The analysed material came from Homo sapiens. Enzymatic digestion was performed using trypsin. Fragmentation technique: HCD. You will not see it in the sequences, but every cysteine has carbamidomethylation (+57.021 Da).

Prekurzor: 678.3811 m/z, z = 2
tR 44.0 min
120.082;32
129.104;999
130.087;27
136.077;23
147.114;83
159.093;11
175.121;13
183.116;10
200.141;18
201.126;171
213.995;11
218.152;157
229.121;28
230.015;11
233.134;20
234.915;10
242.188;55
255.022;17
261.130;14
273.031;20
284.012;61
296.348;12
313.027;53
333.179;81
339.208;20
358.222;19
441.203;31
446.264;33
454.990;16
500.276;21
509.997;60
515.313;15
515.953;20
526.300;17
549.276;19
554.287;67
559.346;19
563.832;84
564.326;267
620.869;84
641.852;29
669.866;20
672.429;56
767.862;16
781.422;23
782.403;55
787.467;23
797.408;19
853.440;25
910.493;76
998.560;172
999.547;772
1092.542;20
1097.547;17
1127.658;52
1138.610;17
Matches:
  DIKPDN(+0.98)LLLDAK	very high, 99%
PTMs: deamidation on N6
Molecular formula: C60H102N14O21
Precursor mass error: +9.8 ppm
Matched intensity: 78%
Measured neutral mass: 1354.748 Da
Residues whose order the peaks leave open: P4-D5
Assignments:
y1-H2O 129.10
y9 999.55
y10^2+ 564.33
a2 201.13
y2 218.15
y11^2+ 620.87
y1 147.11
y3 333.18
b8 910.49
int(PDN(+0.98)LL) 554.29
y6 672.43
int(IK) 242.19
y10 1127.66
y4 446.26
int(PDN(+0.98)L) 441.20
b2 229.12
y1-NH3 130.09
y7 787.47
y9^2+ 500.28
p-NH3^2+ 669.87
b3-H2O 339.21
y5 559.35
b7 797.41
y2-H2O 200.14
b10 1138.61